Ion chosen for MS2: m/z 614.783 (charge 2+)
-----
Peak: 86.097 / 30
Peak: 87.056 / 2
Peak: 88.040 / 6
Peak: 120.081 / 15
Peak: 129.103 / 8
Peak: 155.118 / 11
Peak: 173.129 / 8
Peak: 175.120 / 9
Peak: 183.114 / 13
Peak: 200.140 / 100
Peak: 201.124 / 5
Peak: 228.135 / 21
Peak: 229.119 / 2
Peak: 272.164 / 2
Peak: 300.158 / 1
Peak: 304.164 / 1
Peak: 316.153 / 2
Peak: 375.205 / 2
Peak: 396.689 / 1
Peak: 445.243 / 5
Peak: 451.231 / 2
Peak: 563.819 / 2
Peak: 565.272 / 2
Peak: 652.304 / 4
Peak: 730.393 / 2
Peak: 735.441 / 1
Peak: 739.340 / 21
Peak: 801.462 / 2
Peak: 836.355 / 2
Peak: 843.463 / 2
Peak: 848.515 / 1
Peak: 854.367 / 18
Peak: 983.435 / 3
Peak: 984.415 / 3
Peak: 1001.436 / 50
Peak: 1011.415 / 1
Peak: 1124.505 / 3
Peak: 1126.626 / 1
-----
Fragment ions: 175.12 y1 +R, 304.16 y2 +E, 451.23 y3 +F, 565.27 y4 +N, 652.30 y5 +S, 739.34 y6 +S, 854.37 y7 +D, 1001.44 y8 +F, 228.14 b2 +NI, 375.21 b3 +F, 836.36 y7-H2O, 984.42 y8-NH3, 87.06 a1, 200.14 a2, 86.10 immonium L/I, 88.04 immonium D, 120.08 immonium F
Putative IDs:
1. NIFDSSNFER [99%]
Share of listed intensity explained: 79% | Cleavages seen: 8 of 9 | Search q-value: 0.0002 | Source protein: cAMP-dependent protein kinase catalytic subunit (PF3D7_0934800, Q7K6A0) | Location: 312-321 | Protein's organism: Plasmodium falciparum | Residues the ladder does not order: N1-I2

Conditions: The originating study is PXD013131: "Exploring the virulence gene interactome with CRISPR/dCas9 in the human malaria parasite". Taxonomy: Plasmodium falciparum 3D7. Enzyme used for proteolysis: trypsin. Data were collected with HCD fragmentation on Q Exactive HF-X.